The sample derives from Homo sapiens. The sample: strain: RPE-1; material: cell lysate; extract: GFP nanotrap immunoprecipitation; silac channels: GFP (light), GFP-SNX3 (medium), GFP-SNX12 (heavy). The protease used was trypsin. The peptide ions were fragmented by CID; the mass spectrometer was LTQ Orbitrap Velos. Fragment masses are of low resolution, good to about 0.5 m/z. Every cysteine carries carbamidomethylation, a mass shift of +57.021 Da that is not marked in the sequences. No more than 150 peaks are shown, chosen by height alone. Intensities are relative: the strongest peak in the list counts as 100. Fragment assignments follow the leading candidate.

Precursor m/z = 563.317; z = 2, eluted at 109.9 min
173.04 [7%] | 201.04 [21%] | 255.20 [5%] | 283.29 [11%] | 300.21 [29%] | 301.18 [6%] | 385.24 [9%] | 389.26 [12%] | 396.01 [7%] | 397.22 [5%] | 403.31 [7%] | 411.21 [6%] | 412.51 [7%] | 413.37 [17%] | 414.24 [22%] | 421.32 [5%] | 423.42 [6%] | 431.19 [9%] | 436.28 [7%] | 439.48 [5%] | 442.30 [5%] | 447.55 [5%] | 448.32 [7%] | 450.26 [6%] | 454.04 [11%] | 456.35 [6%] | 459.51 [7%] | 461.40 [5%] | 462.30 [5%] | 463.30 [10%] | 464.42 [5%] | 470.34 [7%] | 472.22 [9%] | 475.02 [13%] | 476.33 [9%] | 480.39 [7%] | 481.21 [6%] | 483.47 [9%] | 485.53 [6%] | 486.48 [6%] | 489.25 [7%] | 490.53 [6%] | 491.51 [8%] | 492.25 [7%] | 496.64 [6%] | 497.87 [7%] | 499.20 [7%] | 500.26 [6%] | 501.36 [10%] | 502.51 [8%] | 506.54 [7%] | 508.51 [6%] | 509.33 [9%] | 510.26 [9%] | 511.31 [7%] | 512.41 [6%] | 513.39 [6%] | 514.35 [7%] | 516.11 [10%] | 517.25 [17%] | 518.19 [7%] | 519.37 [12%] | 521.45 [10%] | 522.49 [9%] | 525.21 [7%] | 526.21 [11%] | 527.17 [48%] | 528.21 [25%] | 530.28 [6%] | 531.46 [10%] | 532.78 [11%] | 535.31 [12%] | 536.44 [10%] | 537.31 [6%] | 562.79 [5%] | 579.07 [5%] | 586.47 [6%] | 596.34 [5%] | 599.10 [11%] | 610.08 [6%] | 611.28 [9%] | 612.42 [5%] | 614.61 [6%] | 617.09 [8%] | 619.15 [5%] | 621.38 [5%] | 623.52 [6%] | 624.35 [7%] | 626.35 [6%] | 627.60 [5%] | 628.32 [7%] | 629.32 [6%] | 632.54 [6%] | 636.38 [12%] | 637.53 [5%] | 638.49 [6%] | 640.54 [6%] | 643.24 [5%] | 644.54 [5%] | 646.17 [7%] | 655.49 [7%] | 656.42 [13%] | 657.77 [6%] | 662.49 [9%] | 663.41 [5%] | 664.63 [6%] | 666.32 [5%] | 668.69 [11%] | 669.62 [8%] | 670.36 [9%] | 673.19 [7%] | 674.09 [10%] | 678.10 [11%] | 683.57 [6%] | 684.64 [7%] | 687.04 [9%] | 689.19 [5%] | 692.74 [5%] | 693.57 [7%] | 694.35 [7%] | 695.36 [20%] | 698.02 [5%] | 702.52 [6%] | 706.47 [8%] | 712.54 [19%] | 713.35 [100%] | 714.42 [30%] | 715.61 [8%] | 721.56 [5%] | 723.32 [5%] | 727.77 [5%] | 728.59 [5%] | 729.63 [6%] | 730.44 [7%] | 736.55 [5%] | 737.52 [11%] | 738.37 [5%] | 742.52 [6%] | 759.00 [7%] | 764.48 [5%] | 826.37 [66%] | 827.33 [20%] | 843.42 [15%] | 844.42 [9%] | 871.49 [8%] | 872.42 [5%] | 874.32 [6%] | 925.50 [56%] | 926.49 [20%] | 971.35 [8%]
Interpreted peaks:
  283.29 y3 +GAK(+8)
  414.24 y4 +M
  527.17 y5 +L
  713.35 y6 +W
  826.37 y7 +L
  925.50 y8 +V
  463.30 y8²⁺
  201.04 b2 +AE
  300.21 b3 +V
  413.37 b4 +L
  599.10 b5 +W
  712.54 b6 +L
  843.42 b7 +M
  971.35 b9 +GA
  510.26 y5-NH3
  173.04 a2
  385.24 a4
  714.42 y6 M+1
  827.33 y7 M+1
  844.42 b7 M+1
  926.49 y8 M+1
Putative peptide: AEVLWLMGAK(+8)
Confidence: very strong
Close rivals: none in contention
Mods: a heavy SILAC label on K10
Formula: C46[13C]6H84N10[15N]2O13S
Calculated monoisotopic mass: 1124.6144 Da
Bond coverage: 7 of 9
From protein: Pre-mRNA-processing factor 6 (PRPF6, O94906)
Organism: Homo sapiens
Neutral mass: 1124.619 Da
Stretches of unproven order: A1-E2, G8-A9